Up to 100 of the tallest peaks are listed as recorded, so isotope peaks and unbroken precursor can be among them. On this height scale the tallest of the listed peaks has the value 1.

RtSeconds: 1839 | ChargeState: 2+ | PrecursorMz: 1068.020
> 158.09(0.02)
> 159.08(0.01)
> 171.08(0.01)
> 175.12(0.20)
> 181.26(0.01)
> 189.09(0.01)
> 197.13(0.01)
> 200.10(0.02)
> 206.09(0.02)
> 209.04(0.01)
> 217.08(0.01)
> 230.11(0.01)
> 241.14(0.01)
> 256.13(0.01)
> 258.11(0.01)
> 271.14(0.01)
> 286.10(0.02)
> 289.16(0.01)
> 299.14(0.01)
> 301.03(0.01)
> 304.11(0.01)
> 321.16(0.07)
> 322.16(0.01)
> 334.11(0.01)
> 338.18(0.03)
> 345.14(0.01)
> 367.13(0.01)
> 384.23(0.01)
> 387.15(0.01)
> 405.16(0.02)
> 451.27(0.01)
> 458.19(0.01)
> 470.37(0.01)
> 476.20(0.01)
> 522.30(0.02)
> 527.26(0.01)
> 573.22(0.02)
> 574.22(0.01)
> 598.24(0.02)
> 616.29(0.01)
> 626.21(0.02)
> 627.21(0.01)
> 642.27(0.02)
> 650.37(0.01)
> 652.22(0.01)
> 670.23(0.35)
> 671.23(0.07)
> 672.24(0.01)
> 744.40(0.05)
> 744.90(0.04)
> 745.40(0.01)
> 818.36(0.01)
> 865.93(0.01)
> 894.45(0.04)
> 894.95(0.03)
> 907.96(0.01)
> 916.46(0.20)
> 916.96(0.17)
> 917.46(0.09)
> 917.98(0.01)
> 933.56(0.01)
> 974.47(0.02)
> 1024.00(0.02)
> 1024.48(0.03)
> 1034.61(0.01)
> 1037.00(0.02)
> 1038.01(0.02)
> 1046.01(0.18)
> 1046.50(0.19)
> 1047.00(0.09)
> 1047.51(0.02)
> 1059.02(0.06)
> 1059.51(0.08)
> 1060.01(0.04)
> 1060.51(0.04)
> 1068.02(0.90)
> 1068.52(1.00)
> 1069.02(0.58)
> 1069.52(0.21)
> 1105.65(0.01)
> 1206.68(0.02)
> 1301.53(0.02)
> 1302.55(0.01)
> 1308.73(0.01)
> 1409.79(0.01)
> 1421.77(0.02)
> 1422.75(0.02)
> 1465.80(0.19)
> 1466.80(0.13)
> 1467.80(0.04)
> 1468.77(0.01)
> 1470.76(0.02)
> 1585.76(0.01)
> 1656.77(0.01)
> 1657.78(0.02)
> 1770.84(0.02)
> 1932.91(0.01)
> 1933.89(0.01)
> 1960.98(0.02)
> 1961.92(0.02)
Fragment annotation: 175.12 (y(1) +R), 338.18 (y(2) +Y), 451.27 (y(3) +I), 522.30 (y(4) +A), 650.37 (y(5) +Q), 933.56 (y(8) +VLA), 1034.61 (y(9) +T), 1105.65 (y(10) +A), 1206.68 (y(11) +T), 1465.80 (y(14) +GTT), 865.93 (y(17)++ +AGD[Cation:Na]), 916.46 (y(18)++ +T), 189.09 (b(2) +TS), 304.11 (b(3) +D), 405.16 (b(4) +T), 476.20 (b(5) +A), 670.23 (b(7) +GD[Cation:Na]), 1301.53 (b(14)), 158.09 (y(1)-NH3), 321.16 (y(2)-NH3), 1585.76 (y(15)-NH3), 907.96 (y(18)-NH3++), 171.08 (b(2)-H2O), 286.10 (b(3)-H2O), 387.15 (b(4)-H2O), 458.19 (b(5)-H2O), 652.22 (b(7)-H2O), 1059.02 (precursor-H2O++), 1068.02 (precursor++), 159.08 (internal GT), 200.10 (internal AQ), 217.08 (internal DT), 230.11 (internal TAG), 271.14 (internal AQA), 345.14 (internal DTAG), 384.23 (internal LAQA), 322.16 (y(2)-NH3 iso1), 671.23 (b(7) iso1), 672.24 (b(7) iso2), 916.96 (y(18)++ iso1), 917.46 (y(18)++ iso2), 1068.52 (precursor++ iso1), 1069.02 (precursor++ iso2), 1069.52 (precursor++ iso3), 1466.80 (y(14) iso1), 1467.80 (y(14) iso2)
Assignment: TSDTAGDGTTTATVLAQAIYR and a sodium ion in place of a proton (+21.982 Da), position not fixed by the fragments
How sure: fairly high
Other contenders: none
From protein: Chaperonin GroEL (groEL, A0A0K2G9S5)
Organism: Nitrospira moscoviensis

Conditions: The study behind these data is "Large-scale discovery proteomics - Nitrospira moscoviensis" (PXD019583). Taxonomy: Nitrospira moscoviensis. Conditions of this sample: strain: M-1; genome: NZ_CP011801.1; material: cells; medium: NOB mineral salts medium with nitrite; setting: membrane bioreactor, steady state; extract: membrane protein fraction (DDM solubilised). Digestion: trypsin. The instrument in this experiment was Q Exactive.